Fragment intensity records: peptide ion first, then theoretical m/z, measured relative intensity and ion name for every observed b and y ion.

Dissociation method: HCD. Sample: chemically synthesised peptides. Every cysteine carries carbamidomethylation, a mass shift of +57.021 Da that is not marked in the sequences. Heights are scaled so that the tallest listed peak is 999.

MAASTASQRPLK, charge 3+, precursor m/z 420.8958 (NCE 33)
147.113	300	y1
203.085	370	b2
260.197	40	y2
274.122	80	b3
357.250	170	y3
364.724	80	y6++
400.243	210	y7++
450.767	300	y8++
494.283	529	y9++
513.351	160	y4
529.801	340	y10++
565.320	260	y11++
641.409	260	y5
728.441	999	y6
799.478	839	y7
900.526	330	y8
987.558	250	y9

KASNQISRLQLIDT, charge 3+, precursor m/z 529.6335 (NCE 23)
120.066	270	y1
235.092	360	y2
348.177	20	y3
443.249	10	b8++
461.261	20	y4
499.791	30	b9++
529.814	110	y9++
563.820	190	b10++
620.362	579	b11++
676.904	999	b12++
734.418	649	b13++
945.536	20	y8

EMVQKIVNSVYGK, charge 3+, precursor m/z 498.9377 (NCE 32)
147.113	200	y1
204.134	490	y2
261.090	140	b2
360.159	20	b3
367.198	999	y3
466.266	210	y4
504.298	350	y9++
553.298	470	y5
568.327	100	y10++
616.312	20	b5
617.861	180	y11++
667.341	779	y6
683.382	90	y12++
729.396	50	b6
766.409	649	y7
879.493	440	y8
1007.588	230	y9

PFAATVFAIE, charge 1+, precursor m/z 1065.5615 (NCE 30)
148.060	24	y1
245.128	421	b2
261.145	48	y2
316.166	999	b3
387.203	891	b4
488.250	470	b5
587.319	277	b6
734.387	205	b7
805.424	169	b8

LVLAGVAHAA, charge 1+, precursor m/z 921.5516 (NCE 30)
213.160	120	b2
298.151	999	y3
326.244	120	b3
369.188	609	y4
397.281	110	b4
454.302	300	b5
468.257	80	y5
553.371	290	b6
596.315	210	y7
624.408	290	b7
709.399	260	y8
761.467	719	b8
832.504	599	b9

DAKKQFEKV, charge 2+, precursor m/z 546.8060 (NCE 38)
118.086	130	y1
187.071	190	b2
246.181	999	y2
315.166	130	b3
375.224	140	y3
443.261	210	b4
453.774	260	y7++
488.267	400	b8++
489.293	340	y8++
522.292	290	y4
571.320	310	b5
650.351	160	y5
718.388	280	b6
778.446	579	y6
847.431	390	b7
906.541	170	y7